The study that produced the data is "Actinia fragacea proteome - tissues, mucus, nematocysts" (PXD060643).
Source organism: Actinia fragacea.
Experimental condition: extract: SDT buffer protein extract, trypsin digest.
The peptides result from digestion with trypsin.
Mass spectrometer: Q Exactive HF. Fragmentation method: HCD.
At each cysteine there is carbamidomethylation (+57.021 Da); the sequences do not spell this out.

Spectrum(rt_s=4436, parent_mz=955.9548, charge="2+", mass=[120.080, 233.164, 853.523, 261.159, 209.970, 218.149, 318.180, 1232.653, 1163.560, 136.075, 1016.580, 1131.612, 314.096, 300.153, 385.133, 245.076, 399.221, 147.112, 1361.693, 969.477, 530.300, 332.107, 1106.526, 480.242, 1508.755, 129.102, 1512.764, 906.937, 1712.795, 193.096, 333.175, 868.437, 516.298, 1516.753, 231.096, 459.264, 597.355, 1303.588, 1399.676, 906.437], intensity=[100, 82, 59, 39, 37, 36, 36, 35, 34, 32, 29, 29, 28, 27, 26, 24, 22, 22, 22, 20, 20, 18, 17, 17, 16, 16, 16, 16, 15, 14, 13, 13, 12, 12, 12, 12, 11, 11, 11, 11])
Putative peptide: DESAFETDYPLLAAVNR
Estimated probability: 99%
Other candidates: n/a
Modifications: none
Precursor error: -5.6 ppm
Matched intensity: 45%
Bond coverage: 10 of 16
From protein: Aminopeptidase W07G4.4 (LOC116302420, A0A6P8IMG4)
Residues: 214-230
Specificity: one end was not made by the enzyme
Residues whose order the peaks leave open: D1-E2, P10-L12, A14-R17
Annotation: {"Imm-F": 120.080, "Imm-Y": 136.075, "int ET": 231.096, "b2": 245.076, "b3-H2O": 314.096, "b3": 332.107, "b4-H2O": 385.133, "y4": 459.264, "y5": 530.300, "y8": 853.523, "y9": 1016.580, "y10": 1131.612, "y11": 1232.653, "y12": 1361.693, "y13": 1508.755}